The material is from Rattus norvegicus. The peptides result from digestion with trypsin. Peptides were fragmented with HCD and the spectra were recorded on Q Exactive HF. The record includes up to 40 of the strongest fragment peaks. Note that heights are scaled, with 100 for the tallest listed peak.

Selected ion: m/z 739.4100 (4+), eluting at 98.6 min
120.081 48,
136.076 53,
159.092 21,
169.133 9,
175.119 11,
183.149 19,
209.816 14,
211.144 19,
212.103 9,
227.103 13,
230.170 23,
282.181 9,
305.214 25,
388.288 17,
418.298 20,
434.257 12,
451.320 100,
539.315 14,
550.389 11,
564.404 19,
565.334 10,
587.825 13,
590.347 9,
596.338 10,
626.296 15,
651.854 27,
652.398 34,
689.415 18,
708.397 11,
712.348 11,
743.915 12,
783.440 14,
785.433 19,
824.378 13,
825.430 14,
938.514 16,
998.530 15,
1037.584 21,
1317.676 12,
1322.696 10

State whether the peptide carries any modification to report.
Yes. Present: a TMTpro tag on the N-terminus and a TMTpro tag on K20.

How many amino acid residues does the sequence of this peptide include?
Peptide length = 20 residues.

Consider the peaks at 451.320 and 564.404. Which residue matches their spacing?
gap=113.084; residue=leucine or isoleucine (L/I); residue mass=113.084

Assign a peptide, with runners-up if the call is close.
(+304.21)-EYDLIVHQLATYPEVNNSIK(+304.21) (0.99)

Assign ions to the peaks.
136.076 Y immonium, 227.103 internal-PE, 305.214 tag ion, 434.257 b1, 451.320 y1, 564.404 y2, 587.825 b7++, 651.854 b8++, 708.397 b9++, 712.348 b3, 743.915 b10++, 785.433 b11-H2O++, 825.430 b4, 938.514 b5, 1037.584 b6

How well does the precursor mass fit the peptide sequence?
The error is +2.1 ppm, given a calculated m/z of 739.4084.

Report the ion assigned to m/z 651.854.
The ion observed at m/z 651.854 is b8++. It represents the first 8 residues (EYDLIVHQ), charge 2+.

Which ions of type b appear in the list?
b1, b3, b4, b5, b6, b7, b8, b9 and b10.